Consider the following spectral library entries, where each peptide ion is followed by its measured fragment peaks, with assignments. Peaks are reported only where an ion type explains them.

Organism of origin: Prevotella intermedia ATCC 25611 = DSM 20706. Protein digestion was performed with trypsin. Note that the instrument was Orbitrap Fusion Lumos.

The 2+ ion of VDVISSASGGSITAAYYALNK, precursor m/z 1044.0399
129.10 <12> (y1-H2O)
136.08 <25> (imm(Y))
147.11 <14> (y1)
187.11 <10> (a2)
215.10 <45> (b2)
244.13 <10> (y2-NH3)
261.16 <25> (y2)
286.18 <13> (a3)
300.19 <15> (int. VIS)
314.17 <100> (b3)
328.19 <12> (int. DVI)
374.24 <24> (y3)
398.17 <13> (int. AYY)
415.22 <12> (int. DVIS)
427.26 <10> (b4)
445.28 <31> (y4)
608.34 <43> (y5)
771.41 <31> (y6)
842.44 <27> (y7)
913.48 <20> (y8)
1127.61 <9> (y10)
1271.66 <12> (y12)
1328.69 <28> (y13)
1415.71 <31> (y14)
1416.72 <35> (y14 M+1)
1486.76 <15> (y15)
1487.76 <18> (y15 M+1)
1573.79 <18> (y16)
1574.80 <20> (y16 M+1)
1660.82 <30> (y17)
Estimated confidence: 0.99

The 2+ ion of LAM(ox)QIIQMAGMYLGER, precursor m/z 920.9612
175.12 <9> (y1)
185.13 <6> (b2)
214.16 <3> (int. QI-CO)
219.08 <3> (int. AM(ox))
242.15 <5> (int. QI)
268.17 <2> (b3-CH4SO)
276.10 <25> (int. M(ox)Q)
331.14 <2> (int. QMA)
332.16 <16> (b3)
347.14 <9> (int. AM(ox)Q)
355.23 <3> (int. QII)
361.18 <11> (y3)
389.19 <14> (int. M(ox)QI)
396.22 <4> (b4-CH4SO)
432.23 <8> (a4)
460.22 <30> (b4)
474.27 <7> (y4)
502.27 <4> (int. M(ox)QII)
509.31 <5> (b5-CH4SO)
545.31 <11> (a5)
556.28 <8> (b5-NH3)
573.31 <18> (b5)
622.39 <2> (b6-CH4SO)
637.33 <10> (y5)
686.39 <3> (b6)
768.37 <3> (y6)
825.39 <31> (y7)
896.43 <43> (y8)
1027.47 <45> (y9)
1137.52 <8> (y10-H2O)
1138.50 <14> (y10-NH3)
1155.53 <63> (y10)
1268.61 <100> (y11)
1381.69 <29> (y12)
1492.73 <6> (y13-NH3)
1509.75 <16> (y13)
Estimated confidence: 0.99

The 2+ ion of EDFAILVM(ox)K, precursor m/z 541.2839
84.08 <9> (imm(K-NH3))
86.10 <54> (imm(L/I))
120.08 <100> (imm(F))
129.10 <11> (y1-H2O)
147.11 <13> (y1)
217.08 <15> (a2)
227.07 <23> (b2-H2O)
230.15 <12> (y2-CH4SO)
245.08 <32> (b2)
294.15 <52> (y2)
329.22 <11> (y3-CH4SO)
374.14 <47> (b3-H2O)
392.15 <13> (b3)
393.22 <32> (y3)
442.31 <26> (y4-CH4SO)
445.18 <28> (b4-H2O)
506.30 <54> (y4)
555.39 <22> (y5-CH4SO)
619.39 <40> (y5)
626.43 <13> (y6-CH4SO)
690.43 <25> (y6)
773.50 <10> (y7-CH4SO)
Estimated confidence: 0.99

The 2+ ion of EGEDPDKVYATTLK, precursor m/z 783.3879
102.05 <11> (a1)
129.10 <100> (y1-H2O)
130.09 <22> (y1-NH3)
136.08 <22> (imm(Y))
147.11 <49> (y1)
187.07 <10> (b2)
213.09 <9> (int. DP)
260.20 <23> (y2)
298.10 <16> (b3-H2O)
341.18 <24> (int. PDK)
361.24 <24> (y3)
413.13 <10> (b4-H2O)
431.14 <10> (b4)
440.25 <9> (int. PDKV)
462.29 <16> (y4)
533.33 <11> (y5)
568.32 <47> (y10 2+)
594.27 <7> (b11-H2O 2+)
625.83 <11> (y11 2+)
696.39 <31> (y6)
718.87 <17> (y13 2+)
774.38 <50> (precursor-H2O 2+)
795.46 <28> (y7)
852.37 <16> (b8-H2O)
870.38 <23> (b8)
923.56 <15> (y8)
1015.43 <8> (b9-H2O)
1033.44 <13> (b9)
1038.58 <10> (y9)
1135.64 <44> (y10)
1205.53 <12> (b11)
Estimated confidence: 0.99